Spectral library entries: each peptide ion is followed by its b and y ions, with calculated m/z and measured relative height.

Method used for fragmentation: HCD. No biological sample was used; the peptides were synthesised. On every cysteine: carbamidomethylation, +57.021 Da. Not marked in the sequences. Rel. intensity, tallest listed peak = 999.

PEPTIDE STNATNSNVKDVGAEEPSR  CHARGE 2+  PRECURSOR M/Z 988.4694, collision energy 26
359.204 739 y3
374.167 230 b4
475.215 90 b5
488.246 569 y4
617.289 110 y5
688.326 120 y6
745.348 999 y7
751.366 70 y14++
801.890 500 y15++
837.408 370 y16++
844.416 839 y8
889.401 380 b9
894.430 440 y17++
959.443 919 y9
1017.496 110 b10
1087.538 719 y10
1132.523 749 b11
1186.606 130 y11
1231.591 629 b12
1300.649 70 y12
1359.650 80 b14
1387.681 250 y13
1501.724 90 y14
1617.735 230 b16

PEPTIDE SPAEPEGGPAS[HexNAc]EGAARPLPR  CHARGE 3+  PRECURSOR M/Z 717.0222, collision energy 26
185.092 40 b2
256.129 80 b3
385.172 330 b4
419.256 10 y8++
712.878 20 y12++
741.389 30 y13++
769.900 60 y14++
834.421 30 y15++
882.947 999 y16++
947.469 60 y17++
982.987 70 y18++

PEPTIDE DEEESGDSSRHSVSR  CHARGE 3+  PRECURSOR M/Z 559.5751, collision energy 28
245.077 300 b2
374.119 90 b3
414.725 20 y7++
448.251 20 y4
458.241 150 y8++
503.162 30 b4
515.755 40 y9++
544.266 220 y10++
585.310 20 y5
587.782 619 y11++
652.303 619 y12++
716.824 999 y13++

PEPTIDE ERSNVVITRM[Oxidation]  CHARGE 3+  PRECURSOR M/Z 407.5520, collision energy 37
166.053 30 y1
286.151 50 b2
322.154 20 y2
373.183 50 b3
423.202 240 y3
487.226 999 b4
536.286 500 y4
586.294 549 b5
635.354 70 y5
685.363 60 b6

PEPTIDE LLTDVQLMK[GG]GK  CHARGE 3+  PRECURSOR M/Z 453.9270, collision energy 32
147.113 70 y1
204.134 270 y2
227.175 370 b2
289.160 40 y4++
328.223 50 b3
345.702 10 y5++
409.731 10 y6++
443.250 280 b4
446.272 919 y3
459.265 10 y7++
542.318 160 b5
567.303 30 y9++
577.313 999 y4
670.377 80 b6
690.397 759 y5
818.455 190 y6
917.524 80 y7
1032.551 60 y8
1133.598 10 y9